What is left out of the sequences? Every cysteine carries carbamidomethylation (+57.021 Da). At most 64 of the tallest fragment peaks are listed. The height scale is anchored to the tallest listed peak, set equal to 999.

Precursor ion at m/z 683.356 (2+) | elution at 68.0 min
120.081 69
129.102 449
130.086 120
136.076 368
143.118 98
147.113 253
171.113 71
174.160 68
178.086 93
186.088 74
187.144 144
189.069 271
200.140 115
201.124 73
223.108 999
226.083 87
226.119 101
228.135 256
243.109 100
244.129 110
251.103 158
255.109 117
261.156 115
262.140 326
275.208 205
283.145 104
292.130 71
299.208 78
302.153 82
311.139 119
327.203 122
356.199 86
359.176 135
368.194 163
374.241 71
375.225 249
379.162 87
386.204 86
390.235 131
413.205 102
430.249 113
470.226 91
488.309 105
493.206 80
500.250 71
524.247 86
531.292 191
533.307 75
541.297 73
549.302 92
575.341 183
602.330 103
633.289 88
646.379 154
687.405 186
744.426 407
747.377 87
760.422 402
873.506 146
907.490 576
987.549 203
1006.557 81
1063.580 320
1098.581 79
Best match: SYQNINASIIDK 0.99
Molecular formula: C59H96N16O21 | Calculated mass: 1364.6936 Da | Matched intensity: 44% | Backbone bonds with an ion: 10 of 11 | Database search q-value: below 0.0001 | Species: Fusobacterium nucleatum | Precursor neutral mass: 1364.697 Da
Fragment ions:
- y_1-H2O, 129.102
- y_1-NH3, 130.086
- imm. Y, 136.076
- y_1, 147.113
- a_2, 223.108
- y_2-H2O, 244.129
- b_2, 251.103
- y_2, 262.140
- y_3, 375.225
- b_3, 379.162
- int INAS, 386.204
- y_4, 488.309
- b_4, 493.206
- y_10-H2O^2, 549.302
- y_5, 575.341
- y_6, 646.379
- y_7, 760.422
- y_8, 873.506
- y_9, 987.549
- y_10-NH3, 1098.581
Further peaks fit a co-eluting peptide: MGIGVYGPSLDKK (2+), giving b_2 189.069, y_2 275.208, b_3 302.153, b_4 359.176, y_3 390.235, y_6 687.405, y_7 744.426, y_8 907.490, y_9 1006.557, y_10 1063.580

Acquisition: The material is from Fusobacterium nucleatum subsp. nucleatum ATCC 23726. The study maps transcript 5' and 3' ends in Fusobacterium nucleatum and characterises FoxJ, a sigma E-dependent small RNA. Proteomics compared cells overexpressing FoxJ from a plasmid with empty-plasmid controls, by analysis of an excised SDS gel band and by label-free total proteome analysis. Recorded for this sample: strain: ATCC 23726; material: cells; genome: NZ_CP028109.1. Protease for the digest: trypsin. Fragmentation was carried out by HCD, with Orbitrap Fusion as the instrument.